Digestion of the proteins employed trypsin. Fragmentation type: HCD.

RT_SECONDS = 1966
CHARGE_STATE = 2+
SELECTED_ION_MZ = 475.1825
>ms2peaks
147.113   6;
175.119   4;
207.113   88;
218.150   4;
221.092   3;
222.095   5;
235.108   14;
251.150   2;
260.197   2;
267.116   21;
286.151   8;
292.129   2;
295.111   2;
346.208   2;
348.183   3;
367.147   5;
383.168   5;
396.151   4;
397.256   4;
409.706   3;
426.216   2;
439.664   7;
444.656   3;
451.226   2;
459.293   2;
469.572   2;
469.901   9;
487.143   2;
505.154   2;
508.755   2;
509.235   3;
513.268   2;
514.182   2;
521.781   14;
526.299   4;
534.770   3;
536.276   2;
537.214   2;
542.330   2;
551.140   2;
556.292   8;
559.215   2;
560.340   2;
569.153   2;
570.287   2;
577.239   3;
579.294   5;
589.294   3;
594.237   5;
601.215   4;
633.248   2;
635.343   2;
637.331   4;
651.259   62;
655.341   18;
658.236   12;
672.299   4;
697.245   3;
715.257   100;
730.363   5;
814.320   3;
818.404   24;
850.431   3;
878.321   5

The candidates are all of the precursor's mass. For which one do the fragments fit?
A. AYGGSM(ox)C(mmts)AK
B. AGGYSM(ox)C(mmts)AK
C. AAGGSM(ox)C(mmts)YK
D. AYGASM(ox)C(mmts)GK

A, which is AYGGSM(ox)C(mmts)AK.

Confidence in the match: firm
Identified fragments: [(147.113, "y1"), (218.150, "y2"), (367.147, "y3"), (514.182, "y4"), (601.215, "y5"), (658.236, "y6"), (715.257, "y7"), (878.321, "y8"), (439.664, "y8++"), (235.108, "b2"), (292.129, "b3"), (537.214, "y5-CH4SO"), (594.237, "y6-CH4SO"), (651.259, "y7-CH4SO"), (697.245, "y7-H2O"), (814.320, "y8-CH4SO"), (207.113, "a2"), (221.092, "int YG")]
Likely interfering peptide: MYEEHLK, charge 2, m/z 475.23; its peaks: y2 260.197, b2 295.111, y3 397.256, y4 526.299, y5 655.341, y6 818.404